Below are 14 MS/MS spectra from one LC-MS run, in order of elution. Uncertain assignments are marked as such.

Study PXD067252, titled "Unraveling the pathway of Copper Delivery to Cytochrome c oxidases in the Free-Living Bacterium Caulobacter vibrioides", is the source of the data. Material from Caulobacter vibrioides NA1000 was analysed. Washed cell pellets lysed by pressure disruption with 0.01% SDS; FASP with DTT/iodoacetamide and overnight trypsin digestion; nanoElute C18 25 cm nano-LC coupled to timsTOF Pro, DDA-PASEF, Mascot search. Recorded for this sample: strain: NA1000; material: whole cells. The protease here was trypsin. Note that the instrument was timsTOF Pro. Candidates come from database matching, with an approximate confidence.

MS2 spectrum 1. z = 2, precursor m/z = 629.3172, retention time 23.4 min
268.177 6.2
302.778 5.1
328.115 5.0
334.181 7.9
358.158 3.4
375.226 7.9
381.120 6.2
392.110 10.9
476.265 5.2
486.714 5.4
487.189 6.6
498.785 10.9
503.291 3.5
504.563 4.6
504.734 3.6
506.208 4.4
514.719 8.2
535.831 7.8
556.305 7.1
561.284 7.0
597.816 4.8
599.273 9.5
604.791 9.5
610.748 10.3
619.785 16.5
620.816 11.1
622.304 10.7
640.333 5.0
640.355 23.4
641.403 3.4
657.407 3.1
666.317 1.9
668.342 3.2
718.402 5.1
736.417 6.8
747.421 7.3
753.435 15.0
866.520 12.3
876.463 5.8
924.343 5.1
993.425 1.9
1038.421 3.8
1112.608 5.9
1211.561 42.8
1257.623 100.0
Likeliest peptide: M[Oxidation]DEIIHQSLR
Assignment confidence: 90%
Lower-ranked matches: n/a
Bonds covered: 4 of 9
Observed mass: 1256.620 Da
Peak identities:
- 328.115: b3-CH4SO+
- 392.110: b3+
- 487.189: b4-H2O+
- 503.291: y4+
- 640.355: y5+
- 736.417: y6-NH3+
- 753.435: y6+
- 866.520: y7+
- 1257.623: precursor+

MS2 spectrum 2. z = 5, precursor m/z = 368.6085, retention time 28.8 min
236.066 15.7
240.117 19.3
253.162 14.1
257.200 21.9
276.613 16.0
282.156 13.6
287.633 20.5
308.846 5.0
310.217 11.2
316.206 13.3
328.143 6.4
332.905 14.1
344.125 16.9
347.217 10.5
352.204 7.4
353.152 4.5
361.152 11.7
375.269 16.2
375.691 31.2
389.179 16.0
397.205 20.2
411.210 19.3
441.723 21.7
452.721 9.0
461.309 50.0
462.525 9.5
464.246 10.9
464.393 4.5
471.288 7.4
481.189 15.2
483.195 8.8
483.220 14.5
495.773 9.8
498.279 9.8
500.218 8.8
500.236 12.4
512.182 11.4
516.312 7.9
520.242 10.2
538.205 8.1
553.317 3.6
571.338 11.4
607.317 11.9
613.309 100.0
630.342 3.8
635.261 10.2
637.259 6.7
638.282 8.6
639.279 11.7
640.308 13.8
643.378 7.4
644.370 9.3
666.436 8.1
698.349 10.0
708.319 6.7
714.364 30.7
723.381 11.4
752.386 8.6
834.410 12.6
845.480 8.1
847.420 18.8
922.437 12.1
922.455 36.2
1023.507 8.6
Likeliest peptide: TIRPMDHATILESVKK
Assignment confidence: 90%
Lower-ranked matches: n/a
Bonds covered: 4 of 15
Observed mass: 1838.006 Da
Peak identities:
- 452.721: b8-H2O++
- 461.309: y4+
- 714.364: b6+
- 922.455: b8+
- 1023.507: b9+

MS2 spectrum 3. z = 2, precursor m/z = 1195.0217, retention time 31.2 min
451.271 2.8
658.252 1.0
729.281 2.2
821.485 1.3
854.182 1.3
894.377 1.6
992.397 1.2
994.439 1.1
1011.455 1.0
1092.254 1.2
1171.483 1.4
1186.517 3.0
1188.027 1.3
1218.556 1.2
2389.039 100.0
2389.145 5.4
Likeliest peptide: LHTVC[Carbamidomethyl]EEAAC[Carbamidomethyl]PNIGEC[Carbamidomethyl]WSQK
Assignment confidence: 60%
Lower-ranked matches: other (prob. 40%)
Observed mass: 2388.029 Da
Peak identities:
- 451.271: b4+
- 894.377: y7+
- 1011.455: b9+
- 1171.483: b10+
- 1186.517: precursor-NH3++
- 1218.556: y10+
- 2389.039: precursor+

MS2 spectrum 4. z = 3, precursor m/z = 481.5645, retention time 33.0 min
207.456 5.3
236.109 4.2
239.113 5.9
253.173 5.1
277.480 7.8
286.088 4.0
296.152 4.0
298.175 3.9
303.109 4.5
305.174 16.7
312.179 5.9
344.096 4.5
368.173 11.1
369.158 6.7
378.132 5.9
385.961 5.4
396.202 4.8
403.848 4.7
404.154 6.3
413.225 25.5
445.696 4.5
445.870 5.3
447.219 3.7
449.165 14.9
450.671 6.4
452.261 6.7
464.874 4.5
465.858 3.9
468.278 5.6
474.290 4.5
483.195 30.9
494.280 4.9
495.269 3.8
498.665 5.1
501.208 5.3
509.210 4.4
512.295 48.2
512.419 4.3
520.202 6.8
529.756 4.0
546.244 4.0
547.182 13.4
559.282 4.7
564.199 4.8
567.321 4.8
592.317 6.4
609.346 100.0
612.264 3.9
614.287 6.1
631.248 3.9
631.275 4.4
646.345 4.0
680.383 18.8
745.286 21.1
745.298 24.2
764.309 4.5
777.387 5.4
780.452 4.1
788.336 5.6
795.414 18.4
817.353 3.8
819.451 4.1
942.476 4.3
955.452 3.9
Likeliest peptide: QAWDFDAPVTHR
Assignment confidence: 99%
Lower-ranked matches: n/a
Bonds covered: 7 of 11
Observed mass: 1441.672 Da
Peak identities:
- 239.113: int. TH
- 298.175: int. PVT
- 305.174: y5++
- 312.179: y2+
- 368.173: b3-H2O+
- 369.158: b3-NH3+
- 378.132: int. DFD
- 396.202: y3-NH3+
- 413.225: y3+
- 449.165: int. DFDA
- 483.195: b4-H2O+
- 494.280: y4-H2O+
- 495.269: y4-NH3+
- 501.208: b4+
- 512.295: y4+
- 592.317: y5-NH3+
- 609.346: y5+
- 631.248: b5-NH3+
- 680.383: y6+
- 745.298: b6-H2O+
- 777.387: y7-H2O+
- 795.414: y7+
- 942.476: y8+

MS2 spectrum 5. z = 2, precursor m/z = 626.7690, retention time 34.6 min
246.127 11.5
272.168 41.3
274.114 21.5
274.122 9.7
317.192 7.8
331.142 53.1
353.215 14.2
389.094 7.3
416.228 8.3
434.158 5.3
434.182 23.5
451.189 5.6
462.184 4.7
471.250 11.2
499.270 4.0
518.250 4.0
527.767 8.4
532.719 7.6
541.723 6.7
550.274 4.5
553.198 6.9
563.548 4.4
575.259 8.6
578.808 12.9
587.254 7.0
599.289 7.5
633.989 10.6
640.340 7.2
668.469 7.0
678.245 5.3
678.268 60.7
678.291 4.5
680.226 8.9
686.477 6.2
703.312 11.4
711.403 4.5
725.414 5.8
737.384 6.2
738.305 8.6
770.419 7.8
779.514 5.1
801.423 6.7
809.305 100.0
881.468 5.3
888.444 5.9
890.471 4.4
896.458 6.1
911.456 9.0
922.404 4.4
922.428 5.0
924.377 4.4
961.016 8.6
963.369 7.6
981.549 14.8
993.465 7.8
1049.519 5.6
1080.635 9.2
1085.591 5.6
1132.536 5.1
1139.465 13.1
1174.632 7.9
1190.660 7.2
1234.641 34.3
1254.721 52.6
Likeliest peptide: LGC[Carbamidomethyl]LMC[Carbamidomethyl]MDPR
Assignment confidence: 99%
Lower-ranked matches: n/a
Bonds covered: 6 of 9
Observed mass: 1251.523 Da
Peak identities:
- 272.168: y2+
- 331.142: b3+
- 462.184: int. GC[Carbamidomethyl]LM
- 532.719: y8-H2O++
- 541.723: y8++
- 575.259: b5+
- 678.268: y5+
- 809.305: y6+
- 922.404: y7+
- 963.369: b8-H2O+
- 1139.465: y9+

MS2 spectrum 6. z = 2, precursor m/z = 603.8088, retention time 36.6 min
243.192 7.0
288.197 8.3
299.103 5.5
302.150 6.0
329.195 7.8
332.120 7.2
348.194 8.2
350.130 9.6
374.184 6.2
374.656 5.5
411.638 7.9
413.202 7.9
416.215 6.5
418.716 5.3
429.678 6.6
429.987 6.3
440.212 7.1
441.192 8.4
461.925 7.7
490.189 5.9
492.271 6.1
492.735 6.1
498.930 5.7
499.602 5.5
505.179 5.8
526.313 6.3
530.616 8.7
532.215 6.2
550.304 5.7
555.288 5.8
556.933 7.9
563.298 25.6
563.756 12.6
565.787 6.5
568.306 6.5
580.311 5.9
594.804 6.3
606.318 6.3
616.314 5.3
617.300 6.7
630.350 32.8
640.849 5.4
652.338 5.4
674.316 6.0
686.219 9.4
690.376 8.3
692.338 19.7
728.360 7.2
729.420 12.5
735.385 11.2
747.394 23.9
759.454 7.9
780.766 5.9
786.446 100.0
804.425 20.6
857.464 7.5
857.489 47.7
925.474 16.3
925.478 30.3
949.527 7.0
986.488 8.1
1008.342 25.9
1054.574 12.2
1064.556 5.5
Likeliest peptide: SDFAGVQDVLR
Assignment confidence: 90%
Lower-ranked matches: n/a
Bonds covered: 5 of 10
Observed mass: 1205.603 Da
Peak identities:
- 288.197: y2+
- 332.120: b3-H2O+
- 350.130: b3+
- 594.804: precursor-H2O++
- 630.350: y5+
- 729.420: y6+
- 786.446: y7+
- 857.489: y8+

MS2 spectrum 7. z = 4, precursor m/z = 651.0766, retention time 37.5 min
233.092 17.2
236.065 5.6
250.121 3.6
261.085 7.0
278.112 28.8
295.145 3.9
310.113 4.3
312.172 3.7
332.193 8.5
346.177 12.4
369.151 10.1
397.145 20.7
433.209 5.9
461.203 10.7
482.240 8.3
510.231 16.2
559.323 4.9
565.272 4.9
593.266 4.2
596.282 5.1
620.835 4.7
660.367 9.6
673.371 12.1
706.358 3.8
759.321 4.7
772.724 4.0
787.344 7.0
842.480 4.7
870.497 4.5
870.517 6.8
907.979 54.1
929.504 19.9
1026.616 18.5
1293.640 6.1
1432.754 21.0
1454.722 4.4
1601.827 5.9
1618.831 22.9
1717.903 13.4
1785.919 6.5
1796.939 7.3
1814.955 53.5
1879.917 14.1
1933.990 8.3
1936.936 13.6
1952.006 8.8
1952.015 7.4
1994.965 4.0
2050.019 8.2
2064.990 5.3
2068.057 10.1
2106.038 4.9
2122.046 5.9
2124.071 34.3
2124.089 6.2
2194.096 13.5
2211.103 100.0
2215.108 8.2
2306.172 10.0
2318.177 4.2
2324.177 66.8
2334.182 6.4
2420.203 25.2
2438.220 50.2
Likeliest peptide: YNISGDHPVWSGFDRPITGGLGAGK
Assignment confidence: 99%
Lower-ranked matches: n/a
Bonds covered: 15 of 24
Observed mass: 2600.277 Da
Peak identities:
- 250.121: a2+
- 261.085: b2-NH3+
- 278.112: b2+
- 310.113: int. GDH
- 332.193: y4+
- 397.145: int. SGDH
- 461.203: b4-NH3+
- 559.323: y7+
- 660.367: y8+
- 673.371: y14++
- 787.344: b7+
- 870.497: y10+
- 907.979: y18++
- 1026.616: y11+
- 1432.754: y15+
- 1618.831: y16+
- 1717.903: y17+
- 1796.939: y18-H2O+
- 1814.955: y18+
- 1933.990: y19-H2O+
- 1952.015: y19+
- 2050.019: y20-NH3+
- 2106.038: y21-H2O+
- 2124.071: y21+
- 2211.103: y22+
- 2306.172: y23-H2O+
- 2324.177: y23+
- 2420.203: y24-H2O+
- 2438.220: y24+

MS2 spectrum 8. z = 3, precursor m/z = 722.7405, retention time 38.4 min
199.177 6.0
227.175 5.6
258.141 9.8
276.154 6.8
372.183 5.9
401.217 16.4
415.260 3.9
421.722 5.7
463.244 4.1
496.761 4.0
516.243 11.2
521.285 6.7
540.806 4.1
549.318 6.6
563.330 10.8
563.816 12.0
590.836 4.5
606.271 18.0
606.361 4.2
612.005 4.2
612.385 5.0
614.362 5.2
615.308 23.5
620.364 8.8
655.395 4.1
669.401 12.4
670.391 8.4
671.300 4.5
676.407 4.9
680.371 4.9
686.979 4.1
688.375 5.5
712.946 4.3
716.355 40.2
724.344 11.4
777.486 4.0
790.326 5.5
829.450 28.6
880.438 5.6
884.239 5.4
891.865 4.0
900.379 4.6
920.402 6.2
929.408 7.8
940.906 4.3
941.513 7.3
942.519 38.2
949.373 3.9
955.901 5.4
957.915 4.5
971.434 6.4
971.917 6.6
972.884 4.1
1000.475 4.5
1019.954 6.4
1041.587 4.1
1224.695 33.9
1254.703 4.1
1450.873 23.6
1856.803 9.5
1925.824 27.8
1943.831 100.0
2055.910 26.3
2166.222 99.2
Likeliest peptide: ALGKDADKLNVVLITVDPER
Assignment confidence: 90%
Lower-ranked matches: n/a
Bonds covered: 8 of 19
Observed mass: 2165.200 Da
Peak identities:
- 401.217: y3+
- 516.243: y4+
- 615.308: y5+
- 669.401: b13++
- 716.355: y6+
- 829.450: y7+
- 942.519: y8+
- 1041.587: y9+
- 1224.695: b12+
- 1254.703: y11+
- 1450.873: b14+
- 2166.222: precursor+

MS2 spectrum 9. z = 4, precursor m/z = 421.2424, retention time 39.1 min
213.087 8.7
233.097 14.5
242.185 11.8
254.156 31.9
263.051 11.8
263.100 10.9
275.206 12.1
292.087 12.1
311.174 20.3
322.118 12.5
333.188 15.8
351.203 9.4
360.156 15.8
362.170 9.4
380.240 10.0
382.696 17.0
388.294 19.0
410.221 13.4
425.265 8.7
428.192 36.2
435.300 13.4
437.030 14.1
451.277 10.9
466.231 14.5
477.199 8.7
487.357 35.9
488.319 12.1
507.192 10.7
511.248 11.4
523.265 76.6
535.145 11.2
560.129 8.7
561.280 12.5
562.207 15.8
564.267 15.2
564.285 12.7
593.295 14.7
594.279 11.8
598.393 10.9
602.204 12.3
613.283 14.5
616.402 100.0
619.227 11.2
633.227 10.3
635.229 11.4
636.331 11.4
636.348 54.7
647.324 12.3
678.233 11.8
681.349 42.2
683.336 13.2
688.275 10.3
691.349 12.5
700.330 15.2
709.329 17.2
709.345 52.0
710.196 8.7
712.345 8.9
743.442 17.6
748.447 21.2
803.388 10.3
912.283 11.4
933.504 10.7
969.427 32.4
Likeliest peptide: LLPRPGDWMEVLKK
Assignment confidence: 90%
Lower-ranked matches: n/a
Bonds covered: 4 of 13
Observed mass: 1680.940 Da
Peak identities:
- 275.206: y2+
- 388.294: y3+
- 487.357: y4+
- 593.295: y10-NH3++
- 598.393: y5-H2O+
- 616.402: y5+

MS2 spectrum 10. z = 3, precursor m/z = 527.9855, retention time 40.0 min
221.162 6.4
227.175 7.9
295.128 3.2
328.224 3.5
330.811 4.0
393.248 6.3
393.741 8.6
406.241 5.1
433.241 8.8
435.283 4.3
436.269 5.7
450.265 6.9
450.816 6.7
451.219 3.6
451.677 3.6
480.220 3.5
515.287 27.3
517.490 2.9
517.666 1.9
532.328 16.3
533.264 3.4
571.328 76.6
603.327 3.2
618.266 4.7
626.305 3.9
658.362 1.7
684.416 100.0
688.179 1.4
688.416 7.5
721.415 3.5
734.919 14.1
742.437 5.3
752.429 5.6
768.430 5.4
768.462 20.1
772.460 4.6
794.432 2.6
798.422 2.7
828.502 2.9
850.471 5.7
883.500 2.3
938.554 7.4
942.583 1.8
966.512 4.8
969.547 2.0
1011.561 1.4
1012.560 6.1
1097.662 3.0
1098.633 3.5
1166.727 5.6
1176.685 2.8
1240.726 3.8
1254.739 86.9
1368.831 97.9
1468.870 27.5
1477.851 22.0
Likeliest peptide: LTLLIENPRPFIR
Assignment confidence: 99%
Lower-ranked matches: n/a
Bonds covered: 8 of 12
Observed mass: 1580.935 Da
Peak identities:
- 227.175: int. LL
- 328.224: b3+
- 393.248: y6++
- 450.265: y7++
- 532.328: y4+
- 571.328: y9++
- 684.416: y11++
- 688.416: y5+
- 768.462: y6-NH3+
- 1254.739: y10+
- 1468.870: y12+

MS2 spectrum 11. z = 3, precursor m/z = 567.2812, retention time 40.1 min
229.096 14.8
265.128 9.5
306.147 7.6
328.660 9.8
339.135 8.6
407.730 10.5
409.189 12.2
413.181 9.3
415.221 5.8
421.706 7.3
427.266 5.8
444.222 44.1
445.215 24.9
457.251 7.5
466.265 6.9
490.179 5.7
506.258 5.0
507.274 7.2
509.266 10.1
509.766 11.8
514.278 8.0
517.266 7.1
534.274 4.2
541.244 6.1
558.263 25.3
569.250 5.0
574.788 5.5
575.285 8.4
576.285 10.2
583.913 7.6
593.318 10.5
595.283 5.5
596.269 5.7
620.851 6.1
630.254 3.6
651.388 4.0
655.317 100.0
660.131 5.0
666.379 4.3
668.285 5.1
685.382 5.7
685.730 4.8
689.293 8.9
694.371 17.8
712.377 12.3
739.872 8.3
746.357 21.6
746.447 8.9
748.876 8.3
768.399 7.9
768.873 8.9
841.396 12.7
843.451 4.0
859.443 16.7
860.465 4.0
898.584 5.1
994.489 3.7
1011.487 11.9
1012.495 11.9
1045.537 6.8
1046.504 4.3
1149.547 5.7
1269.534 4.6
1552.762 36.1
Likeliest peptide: FGFTVHGLWPNGPDR
Assignment confidence: 99%
Lower-ranked matches: n/a
Bonds covered: 8 of 14
Observed mass: 1698.822 Da
Peak identities:
- 306.147: int. GFT
- 444.222: y4+
- 506.258: y9++
- 534.274: b5-H2O+
- 541.244: y5-NH3+
- 558.263: y5+
- 574.788: y10++
- 655.317: y6+
- 739.872: y13-NH3++
- 746.357: b7+
- 841.396: y7+
- 859.443: b8+
- 994.489: y9-NH3+
- 1011.487: y9+
- 1012.495: y9+ M+1
- 1045.537: b9+
- 1552.762: y14+

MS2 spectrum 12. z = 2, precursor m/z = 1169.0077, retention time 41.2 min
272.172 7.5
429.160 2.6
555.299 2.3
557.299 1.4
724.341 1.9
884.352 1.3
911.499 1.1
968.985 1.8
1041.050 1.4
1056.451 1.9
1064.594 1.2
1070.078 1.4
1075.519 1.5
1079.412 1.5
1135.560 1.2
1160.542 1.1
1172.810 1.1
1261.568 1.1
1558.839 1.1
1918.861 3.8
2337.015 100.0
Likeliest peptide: ATMDWFMGHYIGADADPADPR
Assignment confidence: 60%
Lower-ranked matches: other (prob. 40%)
Observed mass: 2336.001 Da
Peak identities:
- 272.172: y2+
- 555.299: y5+
- 1918.861: y17+
- 2337.015: precursor+

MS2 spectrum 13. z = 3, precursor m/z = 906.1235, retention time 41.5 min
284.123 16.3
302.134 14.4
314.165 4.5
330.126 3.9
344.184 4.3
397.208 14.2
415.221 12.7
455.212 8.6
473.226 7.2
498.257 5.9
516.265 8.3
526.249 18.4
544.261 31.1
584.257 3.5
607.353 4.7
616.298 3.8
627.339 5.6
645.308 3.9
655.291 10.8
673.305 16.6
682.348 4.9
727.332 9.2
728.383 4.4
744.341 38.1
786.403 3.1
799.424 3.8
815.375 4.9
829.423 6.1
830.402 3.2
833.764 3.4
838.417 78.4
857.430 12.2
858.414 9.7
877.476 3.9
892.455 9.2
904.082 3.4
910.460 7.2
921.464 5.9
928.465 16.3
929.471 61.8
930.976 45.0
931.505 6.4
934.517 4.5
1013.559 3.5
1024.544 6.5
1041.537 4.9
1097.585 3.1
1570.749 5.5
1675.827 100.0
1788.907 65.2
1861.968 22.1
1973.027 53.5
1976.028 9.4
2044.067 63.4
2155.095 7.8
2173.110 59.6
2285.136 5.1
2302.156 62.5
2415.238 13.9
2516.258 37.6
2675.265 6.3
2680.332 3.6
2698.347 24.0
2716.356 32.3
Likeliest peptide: AETLEEAIALPSEHQYGNGVAIFTR
Assignment confidence: 99%
Lower-ranked matches: n/a
Bonds covered: 12 of 24
Observed mass: 2715.349 Da
Peak identities:
- 284.123: b3-H2O+
- 302.134: b3+
- 344.184: int. ETL
- 397.208: b4-H2O+
- 415.221: b4+
- 473.226: int. ETLE
- 516.265: a5+
- 526.249: b5-H2O+
- 544.261: b5+
- 607.353: y5+
- 645.308: a6+
- 655.291: b6-H2O+
- 673.305: b6+
- 744.341: b7+
- 829.423: y15-H2O++
- 838.417: y15++
- 857.430: b8+
- 910.460: b9-H2O+
- 921.464: y17-H2O++
- 928.465: b9+
- 934.517: y9+
- 1013.559: a10+
- 1041.537: b10+
- 1097.585: y10+
- 1675.827: y15+
- 1788.907: y16+
- 1973.027: y18+
- 2044.067: y19+
- 2155.095: y20-H2O+
- 2173.110: y20+
- 2285.136: y21-NH3+
- 2302.156: y21+
- 2415.238: y22+
- 2516.258: y23+
- 2716.356: precursor+

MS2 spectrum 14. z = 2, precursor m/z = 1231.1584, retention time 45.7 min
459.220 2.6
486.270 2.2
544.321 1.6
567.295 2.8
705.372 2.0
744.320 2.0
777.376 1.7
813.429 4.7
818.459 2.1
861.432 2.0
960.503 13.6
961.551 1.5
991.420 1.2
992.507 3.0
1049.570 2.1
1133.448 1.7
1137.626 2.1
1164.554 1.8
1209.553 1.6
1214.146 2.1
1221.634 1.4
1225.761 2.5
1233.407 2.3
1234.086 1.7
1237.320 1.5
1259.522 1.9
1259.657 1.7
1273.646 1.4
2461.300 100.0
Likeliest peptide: AKEELLEFPGTVSELLPNATFR
Assignment confidence: 60%
Lower-ranked matches: other (prob. 40%)
Observed mass: 2460.302 Da
Peak identities:
- 705.372: y6+
- 813.429: b7+
- 818.459: y7+
- 960.503: b8+
- 2461.300: precursor+